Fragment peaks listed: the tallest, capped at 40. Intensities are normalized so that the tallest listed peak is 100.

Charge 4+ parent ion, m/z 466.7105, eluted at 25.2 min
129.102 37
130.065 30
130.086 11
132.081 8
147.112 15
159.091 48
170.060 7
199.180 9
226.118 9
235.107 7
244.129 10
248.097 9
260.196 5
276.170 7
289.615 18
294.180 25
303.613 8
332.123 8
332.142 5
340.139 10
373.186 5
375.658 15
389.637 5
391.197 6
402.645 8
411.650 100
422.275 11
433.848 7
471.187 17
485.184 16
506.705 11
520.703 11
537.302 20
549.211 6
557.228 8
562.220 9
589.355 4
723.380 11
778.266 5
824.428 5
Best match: AGVNPETDFATWDKFK and a calcium ion in place of two protons (+37.947 Da), position not fixed by the fragments
Match probability: 40%
Alternatives: other (60%)
Neutral mass: 1862.813 Da
Ion assignments:
129.102 37 y1-H2O
130.065 30 none
130.086 11 y1-NH3
132.081 8 none
147.112 15 y1
159.091 48 immonium W
170.060 7 none
199.180 9 none
226.118 9 none
235.107 7 none
244.129 10 none
248.097 9 none
260.196 5 none
276.170 7 y2-H2O
289.615 18 none
294.180 25 y2
303.613 8 none
332.123 8 none
332.142 5 none
340.139 10 none
373.186 5 none
375.658 15 none
389.637 5 none
391.197 6 DKF internal
402.645 8 none
411.650 100 none
422.275 11 y3
433.848 7 none
471.187 17 none
485.184 16 none
506.705 11 none
520.703 11 none
537.302 20 y4
549.211 6 none
557.228 8 none
562.220 9 none
589.355 4 none
723.380 11 y5
778.266 5 none
824.428 5 y6

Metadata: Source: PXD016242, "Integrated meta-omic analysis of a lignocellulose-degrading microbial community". The sample: organism: SEM1b microbial consortium (Ruminiclostridium thermocellum, Coprothermobacter proteolyticus, Methanothermobacter thermautotrophicus and others); material: cells from culture; medium: spruce cellulose medium; time: 18 h. Digestion enzyme: trypsin. Fragment spectra were generated by HCD and measured on Q Exactive.